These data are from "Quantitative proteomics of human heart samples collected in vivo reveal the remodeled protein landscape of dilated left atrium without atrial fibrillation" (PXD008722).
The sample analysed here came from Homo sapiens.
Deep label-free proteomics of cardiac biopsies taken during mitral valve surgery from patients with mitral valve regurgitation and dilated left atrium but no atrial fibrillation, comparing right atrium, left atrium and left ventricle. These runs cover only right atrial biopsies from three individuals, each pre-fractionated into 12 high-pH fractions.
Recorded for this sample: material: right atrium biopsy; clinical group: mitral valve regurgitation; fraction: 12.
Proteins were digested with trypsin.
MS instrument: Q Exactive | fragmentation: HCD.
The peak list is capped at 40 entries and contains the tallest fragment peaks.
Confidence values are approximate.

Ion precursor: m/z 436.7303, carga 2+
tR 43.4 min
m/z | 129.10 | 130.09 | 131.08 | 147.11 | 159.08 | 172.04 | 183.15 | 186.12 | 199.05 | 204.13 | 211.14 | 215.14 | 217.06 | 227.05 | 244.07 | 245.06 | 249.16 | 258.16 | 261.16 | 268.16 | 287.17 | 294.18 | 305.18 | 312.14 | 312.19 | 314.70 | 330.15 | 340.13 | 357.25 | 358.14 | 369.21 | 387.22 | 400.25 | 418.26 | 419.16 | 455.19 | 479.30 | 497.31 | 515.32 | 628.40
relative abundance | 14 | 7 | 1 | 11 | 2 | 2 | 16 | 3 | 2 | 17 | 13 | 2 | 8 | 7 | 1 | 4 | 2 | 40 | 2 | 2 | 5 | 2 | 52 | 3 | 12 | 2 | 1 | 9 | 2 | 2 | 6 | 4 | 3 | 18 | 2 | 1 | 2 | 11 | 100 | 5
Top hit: C(+39.99)TLPLTGK [0.75]
Neutral mass: 871.446 Da
Ion assignments:
y1	147.11
y2	204.13
y3	305.18
y4	418.26
y5	515.32
y5++	258.16
y6	628.40
y6++	314.70
b2	245.06
b3	358.14
b4	455.19
y1-H2O	129.10
y1-NH3	130.09
y2-H2O	186.12
y3-H2O	287.17
y4-H2O	400.25
y5-H2O	497.31
y5-H2O++	249.16
b2-H2O	227.05
b3-H2O	340.13
a2	217.06
a3	330.15
int TG-CO	131.08
int TG	159.08
int LP-CO	183.15
int LP	211.14
int TL	215.14
int TLP-H2O	294.18
int TLP	312.19
int PLTG	369.21